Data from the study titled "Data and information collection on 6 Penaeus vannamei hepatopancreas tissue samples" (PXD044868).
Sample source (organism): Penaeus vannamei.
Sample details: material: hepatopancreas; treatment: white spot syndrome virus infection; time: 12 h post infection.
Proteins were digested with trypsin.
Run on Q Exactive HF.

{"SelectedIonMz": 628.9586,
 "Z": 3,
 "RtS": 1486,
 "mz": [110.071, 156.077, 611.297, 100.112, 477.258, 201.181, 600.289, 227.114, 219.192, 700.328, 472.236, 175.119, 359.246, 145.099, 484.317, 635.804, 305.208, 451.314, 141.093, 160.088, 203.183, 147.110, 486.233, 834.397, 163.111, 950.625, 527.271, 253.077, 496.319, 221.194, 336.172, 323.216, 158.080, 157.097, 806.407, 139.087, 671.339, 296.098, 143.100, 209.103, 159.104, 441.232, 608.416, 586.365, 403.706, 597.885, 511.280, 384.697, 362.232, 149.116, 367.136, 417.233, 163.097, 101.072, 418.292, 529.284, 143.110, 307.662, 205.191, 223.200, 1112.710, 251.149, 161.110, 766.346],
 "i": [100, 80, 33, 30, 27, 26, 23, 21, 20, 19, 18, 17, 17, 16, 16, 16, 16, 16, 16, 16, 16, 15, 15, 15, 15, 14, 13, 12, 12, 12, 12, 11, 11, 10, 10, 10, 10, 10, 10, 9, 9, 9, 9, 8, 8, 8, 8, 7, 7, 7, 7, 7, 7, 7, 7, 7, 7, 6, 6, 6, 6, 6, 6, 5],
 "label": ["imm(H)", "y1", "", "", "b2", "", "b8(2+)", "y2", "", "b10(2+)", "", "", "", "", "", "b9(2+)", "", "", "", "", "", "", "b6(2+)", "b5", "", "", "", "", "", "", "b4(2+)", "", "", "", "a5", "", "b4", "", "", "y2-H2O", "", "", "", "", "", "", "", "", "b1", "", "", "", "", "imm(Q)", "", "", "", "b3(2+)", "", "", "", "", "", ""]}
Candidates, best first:
  [+304.2054]-GDHGYHLDAEMQAH - 0.99
Mods: an iTRAQ 8-plex tag on the N-terminus
Chemical formula: C73[13C]7H117N24[15N]O26S
Calculated monoisotopic mass: 1883.8527 Da
Mass error: +0.6 ppm
Explained intensity: 40%
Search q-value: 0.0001
From protein: Endoplasmic reticulum transmembrane protein (C7M84_006418, A0A423TF23)
Protein positions: 83-96
Species: Penaeus vannamei
Measured neutral mass: 1883.854 Da
Specificity: one end was not made by the enzyme